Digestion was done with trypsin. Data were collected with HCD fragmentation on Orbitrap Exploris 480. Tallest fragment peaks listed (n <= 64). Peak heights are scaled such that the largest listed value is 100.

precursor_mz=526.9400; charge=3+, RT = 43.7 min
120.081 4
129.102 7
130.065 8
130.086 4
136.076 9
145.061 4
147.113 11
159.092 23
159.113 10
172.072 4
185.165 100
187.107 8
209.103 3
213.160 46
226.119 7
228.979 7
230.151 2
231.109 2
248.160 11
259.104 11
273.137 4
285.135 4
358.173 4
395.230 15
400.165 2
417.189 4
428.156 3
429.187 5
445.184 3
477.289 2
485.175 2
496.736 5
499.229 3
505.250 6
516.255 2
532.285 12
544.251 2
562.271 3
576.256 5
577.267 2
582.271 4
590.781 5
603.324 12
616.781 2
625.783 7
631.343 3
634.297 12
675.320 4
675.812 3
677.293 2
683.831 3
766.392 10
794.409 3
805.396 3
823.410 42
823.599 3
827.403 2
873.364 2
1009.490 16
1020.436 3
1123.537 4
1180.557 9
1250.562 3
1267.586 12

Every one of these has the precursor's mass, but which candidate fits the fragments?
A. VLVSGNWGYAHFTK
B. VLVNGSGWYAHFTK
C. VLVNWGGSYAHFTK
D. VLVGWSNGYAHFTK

The answer is A. Match counts for b and y ions: 17 for A, 13 for B, 11 for C and 11 for D.

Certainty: very high, 99%
Identified fragments:
147.113  y1
248.160  y2
395.230  y3
532.285  y4
603.324  y5
766.392  y6
823.410  y7
1009.490  y8
505.250  y8++
1123.537  y9
562.271  y9++
1180.557  y10
590.781  y10++
1267.586  y11
634.297  y11++
683.831  y12++
213.160  b2
129.102  y1-H2O
130.086  y1-NH3
230.151  y2-H2O
805.396  y7-H2O
496.736  y8-NH3++
582.271  y10-NH3++
1250.562  y11-NH3
625.783  y11-NH3++
675.320  y12-NH3++
185.165  a2
145.061  internal SG
159.113  internal VS-CO
172.072  internal GN
187.107  internal VS
209.103  internal AH
259.104  internal SGN
285.135  internal HF
358.173  internal VSGN
429.187  internal GYAH
445.184  internal SGNW
120.081  immonium F
136.076  immonium Y
159.092  immonium W